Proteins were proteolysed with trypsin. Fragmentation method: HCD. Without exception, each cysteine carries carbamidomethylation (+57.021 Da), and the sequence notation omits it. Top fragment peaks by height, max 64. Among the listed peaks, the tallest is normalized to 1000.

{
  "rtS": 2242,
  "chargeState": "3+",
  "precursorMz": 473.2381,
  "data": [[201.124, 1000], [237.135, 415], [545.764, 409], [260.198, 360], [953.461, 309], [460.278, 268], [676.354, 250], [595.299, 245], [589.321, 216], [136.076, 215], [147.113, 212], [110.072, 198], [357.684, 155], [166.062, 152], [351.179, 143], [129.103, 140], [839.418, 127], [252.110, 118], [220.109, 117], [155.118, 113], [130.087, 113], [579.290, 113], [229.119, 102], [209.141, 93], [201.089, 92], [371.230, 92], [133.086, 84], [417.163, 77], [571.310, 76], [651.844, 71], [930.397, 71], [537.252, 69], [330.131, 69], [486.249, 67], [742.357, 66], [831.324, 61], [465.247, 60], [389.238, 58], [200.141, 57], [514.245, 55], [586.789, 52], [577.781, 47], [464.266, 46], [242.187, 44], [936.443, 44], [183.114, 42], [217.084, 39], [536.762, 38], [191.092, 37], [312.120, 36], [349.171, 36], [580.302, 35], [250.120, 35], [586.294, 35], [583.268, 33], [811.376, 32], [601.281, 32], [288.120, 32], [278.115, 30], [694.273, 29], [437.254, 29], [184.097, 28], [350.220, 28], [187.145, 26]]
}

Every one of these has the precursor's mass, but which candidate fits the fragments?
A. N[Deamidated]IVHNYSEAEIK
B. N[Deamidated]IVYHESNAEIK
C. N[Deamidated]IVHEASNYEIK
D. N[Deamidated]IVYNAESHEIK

Selected: A, N[Deamidated]IVHNYSEAEIK. Matching b and y ions: 15 for A, 8 for B, 9 for C and 7 for D.

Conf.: 99%
Assignments:
- y1, 147.113
- y2, 260.198
- y3, 389.238
- y4, 460.278
- y5, 589.321
- y6, 676.354
- y7, 839.418
- y8, 953.461
- y9^2+, 545.764
- y10^2+, 595.299
- y11^2+, 651.844
- b2, 229.119
- b4, 465.247
- b5, 579.290
- b6, 742.357
- y1-H2O, 129.103
- y1-NH3, 130.087
- y2-H2O, 242.187
- y3-H2O, 371.230
- y5-H2O, 571.310
- y8-NH3, 936.443
- y9-H2O^2+, 536.762
- y9-NH3^2+, 537.252
- y10-H2O^2+, 586.294
- y10-NH3^2+, 586.789
- b7-H2O, 811.376
- a2, 201.124
- a4, 437.254
- internal EA, 201.089
- internal VH-CO, 209.141
- internal SE, 217.084
- internal VH, 237.135
- internal NY-CO, 250.120
- internal HN, 252.110
- internal NY, 278.115
- internal SEA, 288.120
- internal EAE-H2O, 312.120
- internal EAE, 330.131
- internal IVH, 350.220
- internal VHN, 351.179
- internal SEAE, 417.163
- internal IVHN, 464.266
- internal VHNY, 514.245
- H immonium, 110.072
- Y immonium, 136.076